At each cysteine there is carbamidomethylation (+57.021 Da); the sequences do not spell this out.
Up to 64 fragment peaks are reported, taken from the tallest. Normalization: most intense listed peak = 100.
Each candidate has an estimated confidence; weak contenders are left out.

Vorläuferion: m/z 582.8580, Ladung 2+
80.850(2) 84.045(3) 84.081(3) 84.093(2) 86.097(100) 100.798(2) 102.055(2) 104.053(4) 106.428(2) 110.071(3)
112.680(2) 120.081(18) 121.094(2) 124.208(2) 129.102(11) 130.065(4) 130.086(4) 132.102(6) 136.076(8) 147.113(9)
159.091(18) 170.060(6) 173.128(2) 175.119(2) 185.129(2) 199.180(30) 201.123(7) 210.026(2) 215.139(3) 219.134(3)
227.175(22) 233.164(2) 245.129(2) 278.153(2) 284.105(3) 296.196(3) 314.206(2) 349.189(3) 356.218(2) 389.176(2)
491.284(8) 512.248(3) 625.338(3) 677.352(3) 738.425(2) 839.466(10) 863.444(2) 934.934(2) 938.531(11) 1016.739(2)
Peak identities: imm(L/I) at 86.10; a2 at 199.18; b2 at 227.18; y1-H2O at 129.10; y8 at 938.53; y7 at 839.47; y1 at 147.11; imm(Y) at 136.08; int TLLY at 491.28; int VT at 201.12; y1-NH3 at 130.09; imm(M) at 104.05; imm(K-NH3) at 84.08; y3 at 349.19; y5 at 625.34; int TL at 215.14; int LVT-H2O at 296.20; y4 at 512.25; int LVT at 314.21; y6 at 738.43; y2 at 278.15; int VT-CO at 173.13
Top hit: ILVTLLYAMK (0.99)
Formula: C56H97N11O13S
Calculated monoisotopic mass: 1163.6988 Da
Mass error: +2.3 ppm
Backbone bonds with an ion: 8 of 9
Measured neutral mass: 1163.701 Da
Order not fixed by the main ion series: none

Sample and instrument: Sample conditions: organism: human gut metagenome; material: feces; clinical group: healthy; extract: protein fraction from sequential DNA/RNA/protein extraction, in-gel tryptic digest. Digest: trypsin. Tandem mass spectra were obtained on Q Exactive HF.